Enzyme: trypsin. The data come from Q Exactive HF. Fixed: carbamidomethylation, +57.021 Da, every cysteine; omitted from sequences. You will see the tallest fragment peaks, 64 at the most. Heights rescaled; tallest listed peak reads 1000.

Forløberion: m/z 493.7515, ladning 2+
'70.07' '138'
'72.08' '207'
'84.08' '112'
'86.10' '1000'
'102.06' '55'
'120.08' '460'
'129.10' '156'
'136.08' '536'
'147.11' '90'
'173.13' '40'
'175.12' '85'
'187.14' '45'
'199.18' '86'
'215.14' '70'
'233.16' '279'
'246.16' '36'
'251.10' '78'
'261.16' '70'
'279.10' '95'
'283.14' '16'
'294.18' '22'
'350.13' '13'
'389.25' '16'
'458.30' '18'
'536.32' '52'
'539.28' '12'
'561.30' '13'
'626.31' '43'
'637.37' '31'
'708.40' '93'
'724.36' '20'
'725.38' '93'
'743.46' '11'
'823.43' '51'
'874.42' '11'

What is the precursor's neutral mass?
985.488 Da, from (m/z − 1.00728) × 2.

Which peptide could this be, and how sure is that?
YDATFTLR
Estimated confidence: high

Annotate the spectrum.
86.10 -> imm(L/I) | 120.08 -> imm(F) | 136.08 -> imm(Y) | 175.12 -> y1 | 187.14 -> int. TL-CO | 215.14 -> int. TL | 251.10 -> a2 | 279.10 -> b2 | 350.13 -> b3 | 389.25 -> y3 | 536.32 -> y4 | 637.37 -> y5 | 708.40 -> y6 | 823.43 -> y7

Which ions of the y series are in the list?
y1, y3, y4, y5, y6 and y7.

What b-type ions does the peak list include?
b2 and b3.

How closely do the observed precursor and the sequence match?
Error in ppm: +1.6 (calculated m/z 493.7507).

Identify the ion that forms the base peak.
m/z 86.10 corresponds to imm(L/I), i.e. the immonium ion of leucine or isoleucine.